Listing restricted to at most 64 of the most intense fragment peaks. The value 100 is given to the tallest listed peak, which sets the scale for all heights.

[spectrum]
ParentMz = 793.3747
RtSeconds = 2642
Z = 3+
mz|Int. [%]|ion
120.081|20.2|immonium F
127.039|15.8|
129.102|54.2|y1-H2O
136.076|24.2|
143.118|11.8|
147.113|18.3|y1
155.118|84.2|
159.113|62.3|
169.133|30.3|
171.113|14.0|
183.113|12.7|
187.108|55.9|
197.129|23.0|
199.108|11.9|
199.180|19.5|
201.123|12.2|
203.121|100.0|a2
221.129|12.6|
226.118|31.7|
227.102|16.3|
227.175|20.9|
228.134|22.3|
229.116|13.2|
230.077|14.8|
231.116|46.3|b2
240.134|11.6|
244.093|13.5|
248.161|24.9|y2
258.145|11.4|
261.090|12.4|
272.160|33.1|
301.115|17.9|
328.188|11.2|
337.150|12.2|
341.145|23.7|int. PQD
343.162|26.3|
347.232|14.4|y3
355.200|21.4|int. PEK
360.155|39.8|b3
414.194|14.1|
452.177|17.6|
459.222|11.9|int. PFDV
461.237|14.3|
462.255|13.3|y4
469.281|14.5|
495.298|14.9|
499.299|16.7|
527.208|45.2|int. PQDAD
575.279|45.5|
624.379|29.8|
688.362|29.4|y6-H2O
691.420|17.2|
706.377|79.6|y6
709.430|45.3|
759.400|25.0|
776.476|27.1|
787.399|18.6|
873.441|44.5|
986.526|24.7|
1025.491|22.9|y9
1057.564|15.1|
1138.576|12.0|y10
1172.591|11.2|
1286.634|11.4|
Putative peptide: VMEPQDADPEKLGFDPFDVTK
Confidence in the match: 0.90
Modified residues: none
Elemental formula: C106H160N24O36S
Precursor error: -5.3 ppm
Peptide ends: one end was not made by the enzyme
Residues whose order the peaks leave open: V1-M2, P4-K11, G13-D15, P16-F17

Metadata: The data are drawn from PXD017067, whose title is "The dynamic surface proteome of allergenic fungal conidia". Live conidia washed in ammonium bicarbonate, shaved with trypsin for 5 min, filtered and dried; secreted proteins purified by C4 SPE and digested. Nano-RSLC C18 reversed-phase, Q Exactive Plus/HF, positive mode, Top10 DDA with HCD. Experimental condition: organism: Alternaria alternata; material: resting conidia. The enzyme used for digestion was trypsin.